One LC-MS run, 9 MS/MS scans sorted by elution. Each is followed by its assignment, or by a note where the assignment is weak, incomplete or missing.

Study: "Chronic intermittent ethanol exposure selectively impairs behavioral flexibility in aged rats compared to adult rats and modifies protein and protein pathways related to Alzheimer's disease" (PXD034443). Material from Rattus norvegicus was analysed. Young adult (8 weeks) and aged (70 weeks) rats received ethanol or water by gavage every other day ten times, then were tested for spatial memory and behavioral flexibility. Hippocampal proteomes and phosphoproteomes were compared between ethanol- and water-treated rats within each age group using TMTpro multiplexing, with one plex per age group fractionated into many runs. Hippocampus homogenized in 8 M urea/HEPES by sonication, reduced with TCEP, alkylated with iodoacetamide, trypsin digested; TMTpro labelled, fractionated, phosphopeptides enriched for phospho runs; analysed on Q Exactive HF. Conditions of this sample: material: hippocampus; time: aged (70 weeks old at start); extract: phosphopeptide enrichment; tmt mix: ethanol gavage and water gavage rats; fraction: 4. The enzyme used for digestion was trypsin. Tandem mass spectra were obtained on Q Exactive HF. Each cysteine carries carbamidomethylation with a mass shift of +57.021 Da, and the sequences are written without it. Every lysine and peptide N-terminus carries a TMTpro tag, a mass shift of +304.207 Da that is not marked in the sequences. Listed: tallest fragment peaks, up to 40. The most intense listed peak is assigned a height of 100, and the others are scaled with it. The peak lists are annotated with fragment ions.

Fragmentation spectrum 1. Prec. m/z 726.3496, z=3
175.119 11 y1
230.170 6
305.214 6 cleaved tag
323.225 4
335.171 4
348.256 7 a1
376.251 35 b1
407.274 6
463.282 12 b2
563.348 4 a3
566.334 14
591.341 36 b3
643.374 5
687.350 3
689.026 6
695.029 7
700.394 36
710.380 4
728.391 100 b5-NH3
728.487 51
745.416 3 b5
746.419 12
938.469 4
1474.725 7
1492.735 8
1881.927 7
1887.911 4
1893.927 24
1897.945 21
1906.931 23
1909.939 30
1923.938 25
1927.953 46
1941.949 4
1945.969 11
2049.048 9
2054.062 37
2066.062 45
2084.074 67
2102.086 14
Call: ASQPGPTAESQSS[Phospho]PHRR - 40%; else ASQPGPTAESQS[Phospho]SPHRR - 25%; else ASQPGPTAES[Phospho]QSSPHRR - 15%; else ASQPGPT[Phospho]AESQSSPHRR - 5%
Too few site-determining ions to place the modification firmly.

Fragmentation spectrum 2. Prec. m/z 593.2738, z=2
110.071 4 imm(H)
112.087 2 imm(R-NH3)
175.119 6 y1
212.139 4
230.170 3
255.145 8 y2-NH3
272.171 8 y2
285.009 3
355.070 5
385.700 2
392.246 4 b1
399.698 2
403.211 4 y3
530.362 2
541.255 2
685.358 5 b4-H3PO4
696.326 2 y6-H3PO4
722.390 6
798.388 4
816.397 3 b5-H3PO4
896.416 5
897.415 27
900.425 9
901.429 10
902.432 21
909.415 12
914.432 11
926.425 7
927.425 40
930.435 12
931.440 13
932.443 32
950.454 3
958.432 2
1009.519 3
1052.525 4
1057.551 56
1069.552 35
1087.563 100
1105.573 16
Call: SHS[Phospho]SMPR - 45%; else SHSS[Phospho]MPR - 45%
Too few site-determining ions to place the modification firmly.

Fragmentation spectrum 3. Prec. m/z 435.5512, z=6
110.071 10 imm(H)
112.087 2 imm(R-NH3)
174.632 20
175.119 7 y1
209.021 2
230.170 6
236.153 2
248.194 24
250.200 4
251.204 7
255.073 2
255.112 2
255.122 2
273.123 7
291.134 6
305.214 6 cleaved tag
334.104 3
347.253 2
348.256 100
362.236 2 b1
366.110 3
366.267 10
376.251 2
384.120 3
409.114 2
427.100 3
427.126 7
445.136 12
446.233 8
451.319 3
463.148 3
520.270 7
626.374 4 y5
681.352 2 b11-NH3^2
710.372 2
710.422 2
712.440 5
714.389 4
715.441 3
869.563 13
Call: GHAGGQRPEPSS[Phospho]PDGPAPPTRR - 45%; else GHAGGQRPEPS[Phospho]SPDGPAPPTRR - 15%
Too few site-determining ions to place the modification firmly.

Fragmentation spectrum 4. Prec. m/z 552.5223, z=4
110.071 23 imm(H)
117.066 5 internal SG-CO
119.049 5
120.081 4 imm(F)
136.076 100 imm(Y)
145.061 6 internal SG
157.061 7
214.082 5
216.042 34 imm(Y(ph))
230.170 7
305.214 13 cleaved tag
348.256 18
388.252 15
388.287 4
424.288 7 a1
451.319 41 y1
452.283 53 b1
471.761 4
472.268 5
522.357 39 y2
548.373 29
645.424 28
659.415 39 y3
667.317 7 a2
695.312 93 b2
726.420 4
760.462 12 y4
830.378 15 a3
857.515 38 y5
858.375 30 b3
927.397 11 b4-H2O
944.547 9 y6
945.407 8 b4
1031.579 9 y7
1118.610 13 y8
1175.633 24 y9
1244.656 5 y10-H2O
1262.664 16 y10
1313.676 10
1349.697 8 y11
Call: FY[Phospho]YSSGSSSPTHAK - 98%

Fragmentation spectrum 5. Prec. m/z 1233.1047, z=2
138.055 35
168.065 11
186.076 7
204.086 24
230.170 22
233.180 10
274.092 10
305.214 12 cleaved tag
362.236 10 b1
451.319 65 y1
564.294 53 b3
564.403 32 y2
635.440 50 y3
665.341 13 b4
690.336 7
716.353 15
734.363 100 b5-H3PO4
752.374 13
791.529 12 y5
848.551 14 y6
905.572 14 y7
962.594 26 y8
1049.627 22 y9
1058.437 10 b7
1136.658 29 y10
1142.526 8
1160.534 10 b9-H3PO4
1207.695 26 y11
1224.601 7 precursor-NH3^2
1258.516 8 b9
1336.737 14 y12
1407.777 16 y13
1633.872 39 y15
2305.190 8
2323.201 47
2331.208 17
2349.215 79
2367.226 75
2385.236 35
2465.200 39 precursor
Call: GSDTS[Phospho]PEAEASSGGGGVALK - 99%

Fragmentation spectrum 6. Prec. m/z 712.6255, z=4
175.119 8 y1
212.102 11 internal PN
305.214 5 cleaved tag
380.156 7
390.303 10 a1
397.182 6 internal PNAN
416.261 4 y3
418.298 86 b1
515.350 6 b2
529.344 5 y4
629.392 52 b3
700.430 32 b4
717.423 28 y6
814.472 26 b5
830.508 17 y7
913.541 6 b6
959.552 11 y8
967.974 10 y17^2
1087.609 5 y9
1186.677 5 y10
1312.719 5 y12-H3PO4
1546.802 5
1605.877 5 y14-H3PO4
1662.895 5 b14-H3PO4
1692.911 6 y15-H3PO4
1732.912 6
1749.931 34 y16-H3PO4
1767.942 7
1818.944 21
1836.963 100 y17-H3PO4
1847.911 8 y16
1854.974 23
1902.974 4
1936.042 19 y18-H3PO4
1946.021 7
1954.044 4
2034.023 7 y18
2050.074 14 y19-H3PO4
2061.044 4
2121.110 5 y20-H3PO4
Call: IPNANVSGSHRGS[Phospho]VQELSTIQIR - 85%; else IPNANVSGS[Phospho]HRGSVQELSTIQIR - 10%
Too few site-determining ions to place the modification firmly.

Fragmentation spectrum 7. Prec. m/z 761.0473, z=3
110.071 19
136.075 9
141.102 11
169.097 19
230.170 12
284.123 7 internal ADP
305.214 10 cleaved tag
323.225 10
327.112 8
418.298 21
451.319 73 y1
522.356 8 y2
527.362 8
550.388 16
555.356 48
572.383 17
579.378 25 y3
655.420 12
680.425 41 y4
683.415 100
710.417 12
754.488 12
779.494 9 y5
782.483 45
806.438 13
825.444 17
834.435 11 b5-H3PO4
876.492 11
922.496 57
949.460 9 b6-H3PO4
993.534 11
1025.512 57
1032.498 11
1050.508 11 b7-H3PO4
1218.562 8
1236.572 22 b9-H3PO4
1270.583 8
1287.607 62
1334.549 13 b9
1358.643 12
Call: MSES[Phospho]LDTADPAVTGAK - 60%; else MS[Phospho]ESLDTADPAVTGAK - 35%
Too few site-determining ions to place the modification firmly.

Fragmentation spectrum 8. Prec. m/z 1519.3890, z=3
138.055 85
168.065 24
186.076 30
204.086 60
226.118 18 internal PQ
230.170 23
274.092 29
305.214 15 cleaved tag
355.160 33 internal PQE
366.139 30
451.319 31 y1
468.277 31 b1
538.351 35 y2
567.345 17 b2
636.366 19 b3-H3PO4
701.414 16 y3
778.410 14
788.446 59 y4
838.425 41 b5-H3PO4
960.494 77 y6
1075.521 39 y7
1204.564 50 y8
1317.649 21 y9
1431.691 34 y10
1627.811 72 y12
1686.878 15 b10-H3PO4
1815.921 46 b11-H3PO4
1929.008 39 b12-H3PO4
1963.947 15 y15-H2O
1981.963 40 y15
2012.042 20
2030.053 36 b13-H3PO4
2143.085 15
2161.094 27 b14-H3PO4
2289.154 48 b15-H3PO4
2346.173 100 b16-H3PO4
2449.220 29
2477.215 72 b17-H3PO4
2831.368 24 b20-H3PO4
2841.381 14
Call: YVS[Phospho]SDGTEKEEITMQGMPQEPVNIEDGDSYSK - 65%; else YVSS[Phospho]DGTEKEEITMQGMPQEPVNIEDGDSYSK - 30%
Too few site-determining ions to place the modification firmly.

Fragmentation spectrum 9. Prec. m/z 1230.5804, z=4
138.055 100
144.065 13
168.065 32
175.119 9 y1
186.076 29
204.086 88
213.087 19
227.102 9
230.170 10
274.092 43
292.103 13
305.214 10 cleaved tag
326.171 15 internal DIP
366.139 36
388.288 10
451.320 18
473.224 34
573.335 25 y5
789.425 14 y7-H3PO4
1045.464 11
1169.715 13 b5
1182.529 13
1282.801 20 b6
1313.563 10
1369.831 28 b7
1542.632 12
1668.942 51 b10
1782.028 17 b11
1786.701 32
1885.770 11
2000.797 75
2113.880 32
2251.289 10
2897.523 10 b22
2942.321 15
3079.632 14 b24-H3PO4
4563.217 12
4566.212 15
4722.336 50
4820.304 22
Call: VKEFGISPSDIPFSQGSGSRPDLS[Phospho]PSYDYDDFS[Phospho]PSITR - 75%; else VKEFGISPSDIPFSQGSGSRPDLSPS[Phospho]YDYDDFS[Phospho]PSITR - 5%
Too few site-determining ions to place the modification firmly.